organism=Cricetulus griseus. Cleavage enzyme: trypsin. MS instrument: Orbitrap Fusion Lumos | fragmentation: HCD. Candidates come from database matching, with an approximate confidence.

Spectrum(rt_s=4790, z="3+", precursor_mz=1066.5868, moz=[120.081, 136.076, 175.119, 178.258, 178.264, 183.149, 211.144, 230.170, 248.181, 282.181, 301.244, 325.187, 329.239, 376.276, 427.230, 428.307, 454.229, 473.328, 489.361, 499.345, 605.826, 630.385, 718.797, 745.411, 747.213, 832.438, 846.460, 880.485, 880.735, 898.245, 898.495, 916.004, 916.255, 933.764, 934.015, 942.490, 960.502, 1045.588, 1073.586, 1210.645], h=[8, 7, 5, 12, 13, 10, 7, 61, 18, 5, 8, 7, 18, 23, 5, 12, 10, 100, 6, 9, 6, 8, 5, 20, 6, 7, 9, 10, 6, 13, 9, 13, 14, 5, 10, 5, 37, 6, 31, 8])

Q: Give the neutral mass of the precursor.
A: With 1.00728 as the proton mass, (m/z − 1.00728) × 3 = 3196.739 Da.

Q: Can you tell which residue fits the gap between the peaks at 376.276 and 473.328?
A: Observed difference: 97.052. Matching residue: proline (P). Residue mass: 97.053.

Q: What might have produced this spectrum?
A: [+229.1629]-VVAMDTNLHPLNELFPLAYIEDPK[+229.1629] [0.99]

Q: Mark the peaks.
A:
376.276,y1
473.328,y2
329.239,b1
428.307,b2
499.345,b3
630.385,b4
745.411,b5
846.460,b6
960.502,b7
1073.586,b8
1210.645,b9
605.826,b9^2
832.438,b13^2
880.485,y13-H2O^2
942.490,b7-H2O
301.244,a1
1045.588,a8
183.149,internal PL-CO
211.144,internal PL
282.181,internal PLA
325.187,internal PLN
454.229,internal PLNE
120.081,imm. F
136.076,imm. Y
230.170,tag ion

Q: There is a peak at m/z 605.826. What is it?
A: The peak at m/z 605.826 comes from b9^2, that is, the first 9 residues (VVAMDTNLH), charge 2+.

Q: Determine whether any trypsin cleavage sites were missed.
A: No missed sites.

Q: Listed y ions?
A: y1 and y2.

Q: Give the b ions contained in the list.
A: b1, b2, b3, b4, b5, b6, b7, b8, b9 and b13.